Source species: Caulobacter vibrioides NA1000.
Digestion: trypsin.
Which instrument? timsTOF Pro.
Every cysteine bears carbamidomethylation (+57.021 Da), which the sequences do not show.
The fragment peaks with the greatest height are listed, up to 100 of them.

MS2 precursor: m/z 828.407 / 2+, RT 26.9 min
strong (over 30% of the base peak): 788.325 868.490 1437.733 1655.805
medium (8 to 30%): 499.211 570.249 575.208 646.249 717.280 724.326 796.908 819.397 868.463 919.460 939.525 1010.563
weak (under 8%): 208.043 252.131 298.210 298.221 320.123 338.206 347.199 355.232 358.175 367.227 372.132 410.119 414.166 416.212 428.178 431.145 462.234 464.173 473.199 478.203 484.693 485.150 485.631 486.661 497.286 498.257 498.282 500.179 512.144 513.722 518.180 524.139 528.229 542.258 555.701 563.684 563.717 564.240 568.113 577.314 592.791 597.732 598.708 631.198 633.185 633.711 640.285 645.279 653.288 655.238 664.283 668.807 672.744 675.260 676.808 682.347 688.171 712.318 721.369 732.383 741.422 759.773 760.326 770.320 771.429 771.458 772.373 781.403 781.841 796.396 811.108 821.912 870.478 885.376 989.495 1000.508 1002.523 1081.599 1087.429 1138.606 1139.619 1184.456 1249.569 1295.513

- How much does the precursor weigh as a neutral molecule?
  Computed: 1654.799 Da. Method: (m/z − 1.00728) × 2.

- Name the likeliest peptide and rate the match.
  M[Oxidation]APDSGAAAPPVIDTAR (confidence 99%)

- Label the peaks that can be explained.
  {"347.20": "y3", "428.18": "int PDSGA", "462.23": "y4", "499.21": "int PDSGAA", "500.18": "b5-18", "575.21": "b6", "646.25": "b7", "653.29": "b8-64", "717.28": "b8", "724.33": "b9-64", "760.33": "a9", "770.32": "b9-18", "771.43": "y7", "788.33": "b9", "819.40": "precursor-18(2+)", "868.49": "y8", "885.38": "b10", "939.53": "y9", "1010.56": "y10", "1081.60": "y11", "1138.61": "y12", "1139.62": "y12+i", "1437.73": "y15", "1655.81": "precursor"}